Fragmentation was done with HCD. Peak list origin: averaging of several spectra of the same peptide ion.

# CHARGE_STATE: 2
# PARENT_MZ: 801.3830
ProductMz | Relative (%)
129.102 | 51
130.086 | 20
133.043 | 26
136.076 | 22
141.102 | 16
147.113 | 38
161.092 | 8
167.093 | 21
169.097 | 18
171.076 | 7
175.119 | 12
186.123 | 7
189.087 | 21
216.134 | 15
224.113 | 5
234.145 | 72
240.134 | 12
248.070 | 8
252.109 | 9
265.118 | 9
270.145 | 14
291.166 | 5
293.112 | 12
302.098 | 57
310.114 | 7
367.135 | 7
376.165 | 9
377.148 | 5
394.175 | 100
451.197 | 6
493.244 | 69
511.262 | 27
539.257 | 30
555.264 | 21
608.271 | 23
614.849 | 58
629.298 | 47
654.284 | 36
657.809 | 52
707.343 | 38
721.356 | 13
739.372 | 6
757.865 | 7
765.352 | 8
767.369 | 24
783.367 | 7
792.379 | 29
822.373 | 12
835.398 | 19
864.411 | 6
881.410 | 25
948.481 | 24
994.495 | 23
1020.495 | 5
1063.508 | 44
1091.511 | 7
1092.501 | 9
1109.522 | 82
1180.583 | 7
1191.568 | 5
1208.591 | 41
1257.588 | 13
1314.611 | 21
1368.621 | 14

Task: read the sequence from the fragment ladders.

For the precursor at m/z 801.3830 in charge state 2+, the neutral mass is 1600.751 Da.

y series, read from the C-terminus, starting from water plus a proton (19.018):
y1 147.113: +128.095 = K
y2 234.145: +87.032 = S
y ion 394.175: +160.030 = a gap, perhaps C + G
y ion 493.244: +99.069 = V
y ion 608.271: +115.027 = D
y ion 721.356: +113.085 = L/I
y ion 835.398: +114.042 = N
y ion 948.481: +113.083 = L/I
y ion 1063.508: +115.027 = D
y ion 1257.588: +194.080 = a gap, perhaps G + H
y ion 1314.611: +57.023 = G
Difference between MH+ and the last y ion: 287.15 = a gap, perhaps M + R

The b series goes from the N-terminus, and its starting value is a proton (1.007):
b2 189.087: +188.080 = a gap, perhaps G + M, or S + T
b ion 539.257: +350.170 = a stretch that the mass alone does not identify
b ion 654.284: +115.027 = D
b ion 767.369: +113.085 = L/I
b ion 881.410: +114.041 = N
b ion 994.495: +113.085 = L/I
b ion 1109.522: +115.027 = D
b ion 1208.591: +99.069 = V
b ion 1368.621: +160.030 = a gap, perhaps C + G
Last b ion to MH+ minus water: 215.13 = a gap, perhaps K + S

Given the precursor mass, the b ion at 189.087 and the y ion at 1314.611 break bonds that are 99.07 apart: V

That gives (188.080 Da)VG(194.080 Da)DLNLDV(160.030 Da)SK; these steps do not settle the rest. Each L may be isoleucine.

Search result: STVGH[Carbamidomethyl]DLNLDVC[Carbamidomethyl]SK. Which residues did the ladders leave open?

ST weighs 188.080, for the gap of 188.080.
H[Carbamidomethyl] weighs 194.080, for the gap of 194.080.
C[Carbamidomethyl] weighs 160.031, for the gap of 160.030.
Its calculated mass is 1600.752 Da, and the precursor gives 1600.751.

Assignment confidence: 0.99
Annotated peaks:
mz,ion
129.10,y1-18
130.09,y1-17
133.04,C(cam) immonium
147.11,y1
161.09,a2
171.08,b2-18
189.09,b2
216.13,y2-18
224.11,internal-GH[Carbamidomethyl]-28
234.15,y2
248.07,internal-C[Carbamidomethyl]S
252.11,internal-GH[Carbamidomethyl]
270.15,b3-18
310.11,internal-H[Carbamidomethyl]D
367.14,internal-GH[Carbamidomethyl]D
376.17,y3-18
377.15,y3-17
394.18,y3
493.24,y4
511.26,a5
539.26,b5
555.26,b10^2
608.27,y5
629.30,y10^2
654.28,b6
657.81,y11^2
707.34,y12^2
721.36,y6
739.37,a7
757.87,y13^2
767.37,b7
792.38,p-18^2
835.40,y7
881.41,b8
948.48,y8
994.50,b9
1063.51,y9
1091.51,b10-18
1092.50,b10-17
1109.52,b10
1180.58,a11
1191.57,b11-17
1208.59,b11
1257.59,y10
1314.61,y11
1368.62,b12